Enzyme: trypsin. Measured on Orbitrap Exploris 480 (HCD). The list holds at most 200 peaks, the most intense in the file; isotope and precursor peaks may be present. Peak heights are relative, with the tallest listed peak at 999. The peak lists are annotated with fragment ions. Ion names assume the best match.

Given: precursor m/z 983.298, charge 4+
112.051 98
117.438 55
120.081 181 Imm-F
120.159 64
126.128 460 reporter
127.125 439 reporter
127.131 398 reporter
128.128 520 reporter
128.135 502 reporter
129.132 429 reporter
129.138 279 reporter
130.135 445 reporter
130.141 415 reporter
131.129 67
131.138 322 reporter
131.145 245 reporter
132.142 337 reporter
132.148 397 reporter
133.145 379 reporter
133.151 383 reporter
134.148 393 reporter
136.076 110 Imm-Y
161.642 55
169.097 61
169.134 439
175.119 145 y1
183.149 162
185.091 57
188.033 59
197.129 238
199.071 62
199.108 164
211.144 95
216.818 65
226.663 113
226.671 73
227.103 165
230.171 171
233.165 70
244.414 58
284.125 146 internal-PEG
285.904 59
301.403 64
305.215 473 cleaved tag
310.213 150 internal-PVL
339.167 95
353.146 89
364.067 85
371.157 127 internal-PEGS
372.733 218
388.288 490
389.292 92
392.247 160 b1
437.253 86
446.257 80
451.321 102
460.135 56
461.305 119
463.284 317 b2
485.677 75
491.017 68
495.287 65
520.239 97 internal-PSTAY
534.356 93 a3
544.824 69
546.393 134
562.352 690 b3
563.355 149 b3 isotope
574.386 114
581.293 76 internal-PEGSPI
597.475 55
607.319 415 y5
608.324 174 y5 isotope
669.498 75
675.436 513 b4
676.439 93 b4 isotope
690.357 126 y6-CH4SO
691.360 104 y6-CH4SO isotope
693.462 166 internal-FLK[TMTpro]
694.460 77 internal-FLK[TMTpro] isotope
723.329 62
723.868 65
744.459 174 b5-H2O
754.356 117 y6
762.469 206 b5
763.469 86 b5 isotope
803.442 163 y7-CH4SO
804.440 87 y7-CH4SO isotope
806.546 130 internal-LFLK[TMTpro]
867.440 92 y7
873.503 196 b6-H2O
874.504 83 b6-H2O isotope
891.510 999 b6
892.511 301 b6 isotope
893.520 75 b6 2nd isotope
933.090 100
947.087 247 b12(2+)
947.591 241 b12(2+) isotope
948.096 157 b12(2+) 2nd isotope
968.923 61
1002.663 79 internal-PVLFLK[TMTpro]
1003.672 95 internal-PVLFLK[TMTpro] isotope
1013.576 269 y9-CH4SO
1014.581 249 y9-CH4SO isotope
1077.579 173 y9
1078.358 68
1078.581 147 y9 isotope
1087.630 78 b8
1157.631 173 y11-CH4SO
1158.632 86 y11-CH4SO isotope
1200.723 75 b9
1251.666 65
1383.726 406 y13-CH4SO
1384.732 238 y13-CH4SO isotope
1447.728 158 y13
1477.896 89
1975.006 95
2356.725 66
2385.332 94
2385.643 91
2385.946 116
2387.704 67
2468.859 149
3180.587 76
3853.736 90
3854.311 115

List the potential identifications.
[TMTpro]-SAVLSEPVLFLK[TMTpro]PSTAYAPEGSPILM[Oxidation]PAYTR 99%